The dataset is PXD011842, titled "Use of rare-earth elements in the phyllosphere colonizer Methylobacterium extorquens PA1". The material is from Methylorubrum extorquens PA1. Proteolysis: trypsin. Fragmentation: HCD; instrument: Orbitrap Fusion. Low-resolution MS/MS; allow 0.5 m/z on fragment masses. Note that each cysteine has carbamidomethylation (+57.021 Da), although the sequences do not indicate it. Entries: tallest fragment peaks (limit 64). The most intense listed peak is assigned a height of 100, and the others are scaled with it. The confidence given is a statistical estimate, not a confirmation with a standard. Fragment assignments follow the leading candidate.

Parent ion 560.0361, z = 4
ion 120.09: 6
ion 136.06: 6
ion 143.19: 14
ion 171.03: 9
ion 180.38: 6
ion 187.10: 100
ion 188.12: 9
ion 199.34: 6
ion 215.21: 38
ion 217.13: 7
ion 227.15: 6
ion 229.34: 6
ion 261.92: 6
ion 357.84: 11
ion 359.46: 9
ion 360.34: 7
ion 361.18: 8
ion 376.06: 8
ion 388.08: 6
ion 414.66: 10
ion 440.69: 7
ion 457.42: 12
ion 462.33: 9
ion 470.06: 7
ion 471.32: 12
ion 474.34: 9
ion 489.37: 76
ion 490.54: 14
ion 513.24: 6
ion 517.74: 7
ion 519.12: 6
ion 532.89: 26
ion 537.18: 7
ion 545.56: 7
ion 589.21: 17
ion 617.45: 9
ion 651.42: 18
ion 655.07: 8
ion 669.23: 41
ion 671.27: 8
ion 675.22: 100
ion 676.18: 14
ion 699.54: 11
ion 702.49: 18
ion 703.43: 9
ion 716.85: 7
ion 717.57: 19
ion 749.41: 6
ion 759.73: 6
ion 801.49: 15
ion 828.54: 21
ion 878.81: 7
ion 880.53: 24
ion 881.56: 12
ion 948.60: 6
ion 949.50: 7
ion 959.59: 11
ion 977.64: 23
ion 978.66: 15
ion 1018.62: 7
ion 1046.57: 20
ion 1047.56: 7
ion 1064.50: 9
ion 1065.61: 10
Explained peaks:
  489.37 y4+
  717.57 y6+
  359.46 y6++
  880.53 y7+
  977.64 y8+
  1064.50 y9+
  532.89 y9++
  651.42 y17+++
  675.22 y18+++
  215.21 b2+
  457.42 b9++
  471.32 y4-H2O+
  699.54 y6-H2O+
  959.59 y8-H2O+
  1046.57 y9-H2O+
  187.10 a2+
  669.23 y18-H2O+++ or b18+++
  136.06 imm. Y
  490.54 y4+ isotope
  881.56 y7+ isotope
  978.66 y8+ isotope
Peptide call: TLAGDRVTVEMSPYDLEKGR
Reliability: confident, 99%
Matched intensity: 62%; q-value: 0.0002; Species: Methylorubrum extorquens; Neutral mass: 2236.115 Da